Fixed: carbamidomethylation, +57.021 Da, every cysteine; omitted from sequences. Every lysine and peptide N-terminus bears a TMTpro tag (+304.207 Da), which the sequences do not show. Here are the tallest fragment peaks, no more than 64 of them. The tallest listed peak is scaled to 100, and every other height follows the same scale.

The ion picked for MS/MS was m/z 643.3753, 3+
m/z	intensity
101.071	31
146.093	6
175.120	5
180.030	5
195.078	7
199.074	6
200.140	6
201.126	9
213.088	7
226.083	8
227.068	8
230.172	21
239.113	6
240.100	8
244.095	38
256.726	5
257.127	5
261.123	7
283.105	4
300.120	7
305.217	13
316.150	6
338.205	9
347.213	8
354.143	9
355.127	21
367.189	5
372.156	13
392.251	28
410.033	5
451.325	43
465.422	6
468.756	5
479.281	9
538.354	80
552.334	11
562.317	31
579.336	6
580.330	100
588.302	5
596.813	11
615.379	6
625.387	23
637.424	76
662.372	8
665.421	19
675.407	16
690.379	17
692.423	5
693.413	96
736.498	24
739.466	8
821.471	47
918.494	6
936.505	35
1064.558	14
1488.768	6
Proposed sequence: SSTIQDQQVVSK
Estimated probability: 99%
Modified residues: only the fixed ones
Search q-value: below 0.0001
From protein: Actin-binding protein WASF3 (Wasf3, Q8VHI6)
Species: Mus musculus
Peak labels: 451.325 = y1 | 538.354 = y2 | 637.424 = y3 | 736.498 = y4 | 392.251 = b1 | 479.281 = b2 | 580.330 = b3 | 693.413 = b4 | 821.471 = b5 | 936.505 = b6 | 1064.558 = b7 | 562.317 = b3-18 | 675.407 = b4-18 | 918.494 = b6-18 | 552.334 = a3 | 665.421 = a4 | 244.095 = int(QD) | 257.127 = int(QQ) | 372.156 = int(QDQ) | 101.071 = immonium Q | 305.217 = intact tag

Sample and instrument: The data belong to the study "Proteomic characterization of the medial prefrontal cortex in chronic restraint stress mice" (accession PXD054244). The sample was sourced from Mus musculus. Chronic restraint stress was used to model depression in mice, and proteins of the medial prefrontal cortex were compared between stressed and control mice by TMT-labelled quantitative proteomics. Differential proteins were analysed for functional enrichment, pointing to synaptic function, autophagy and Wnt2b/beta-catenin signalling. Experimental condition: material: medial prefrontal cortex. Peptides were produced with trypsin as the protease. Acquisition was done on Orbitrap Fusion Lumos.